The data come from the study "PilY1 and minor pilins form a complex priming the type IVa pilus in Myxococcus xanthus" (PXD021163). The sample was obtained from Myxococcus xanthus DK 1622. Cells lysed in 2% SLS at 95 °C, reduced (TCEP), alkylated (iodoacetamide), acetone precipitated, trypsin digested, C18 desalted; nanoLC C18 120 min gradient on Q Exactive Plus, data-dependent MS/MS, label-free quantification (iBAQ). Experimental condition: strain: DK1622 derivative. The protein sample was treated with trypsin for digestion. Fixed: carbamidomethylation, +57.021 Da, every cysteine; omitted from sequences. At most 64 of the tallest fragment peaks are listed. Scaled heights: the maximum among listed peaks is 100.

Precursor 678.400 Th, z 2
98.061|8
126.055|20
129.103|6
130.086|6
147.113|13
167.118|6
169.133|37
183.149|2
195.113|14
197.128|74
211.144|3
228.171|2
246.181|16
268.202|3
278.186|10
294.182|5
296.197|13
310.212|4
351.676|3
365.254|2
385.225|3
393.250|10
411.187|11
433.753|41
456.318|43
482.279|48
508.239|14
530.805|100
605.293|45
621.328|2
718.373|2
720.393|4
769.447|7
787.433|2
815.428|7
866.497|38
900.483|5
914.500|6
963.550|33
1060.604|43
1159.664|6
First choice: VPVPPPPTDPIVK (0.99)
Modifications: none
Theoretical neutral mass: 1354.7860 Da
Bonds covered: 8 of 12
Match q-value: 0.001
Organism: Myxococcus xanthus
Neutral mass: 1354.785 Da
Cleavage: one end was not made by the enzyme
Residues the ladder does not order: V1-P2, P7-D9, P10-I11
Explained peaks: 129.103 y1-H2O+; 130.086 y1-NH3+; 147.113 y1+; 167.118 int. PP-CO; 169.133 a2+; 183.149 int. PI-CO; 195.113 int. PP; 197.128 b2+; 211.144 int. PI; 228.171 y2-H2O+; 246.181 y2+; 268.202 a3+; 278.186 b3-H2O+; 294.182 int. PVP; 296.197 b3+; 310.212 int. PIV; 365.254 a4+; 385.225 y7++; 393.250 b4+; 411.187 int. PPTD; 433.753 y8++; 456.318 y4+; 482.279 y9++; 508.239 int. PPPTD; 530.805 y10++; 605.293 int. PPPPTD; 621.328 int. PPTDPI; 769.447 y7+; 866.497 y8+; 900.483 b9+; 963.550 y9+; 1060.604 y10+; 1159.664 y11+